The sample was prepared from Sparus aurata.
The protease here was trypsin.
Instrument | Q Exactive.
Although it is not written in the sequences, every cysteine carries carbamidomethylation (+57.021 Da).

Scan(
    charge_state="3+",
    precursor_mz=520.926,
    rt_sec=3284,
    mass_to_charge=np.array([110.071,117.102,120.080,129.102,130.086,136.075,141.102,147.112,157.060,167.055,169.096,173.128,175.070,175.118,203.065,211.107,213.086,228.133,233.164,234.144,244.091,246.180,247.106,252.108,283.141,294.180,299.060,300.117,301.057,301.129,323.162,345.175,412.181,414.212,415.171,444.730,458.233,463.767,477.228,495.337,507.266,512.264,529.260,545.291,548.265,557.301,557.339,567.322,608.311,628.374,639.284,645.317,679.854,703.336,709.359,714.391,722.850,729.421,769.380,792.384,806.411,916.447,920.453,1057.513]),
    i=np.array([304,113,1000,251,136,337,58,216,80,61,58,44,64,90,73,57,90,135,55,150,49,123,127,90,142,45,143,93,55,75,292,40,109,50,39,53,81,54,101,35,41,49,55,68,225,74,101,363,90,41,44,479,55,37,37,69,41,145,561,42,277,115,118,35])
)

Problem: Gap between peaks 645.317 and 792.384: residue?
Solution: Between the peaks lies a gap of 147.067, matching phenylalanine (F), for which the residue mass is 147.068.

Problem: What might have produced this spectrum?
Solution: SDVRVPDFPANESK
Estimated confidence: 99%

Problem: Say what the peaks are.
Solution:
120.080  immonium F
129.102  y1-H2O
130.086  y1-NH3
141.102  internal-PA-CO
147.112  y1
169.096  internal-PA
175.070  a2
203.065  b2
213.086  internal-PD
234.144  y2
244.091  internal-NE
323.162  y6^2
345.175  y3-H2O
412.181  internal-PANE
458.233  b4
477.228  y4
548.265  y5
557.301  b5
645.317  y6
679.854  y12^2
769.380  b7
792.384  y7
916.447  b8

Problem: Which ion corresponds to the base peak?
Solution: At m/z 120.080 the ion is immonium F, which denotes the immonium ion of phenylalanine.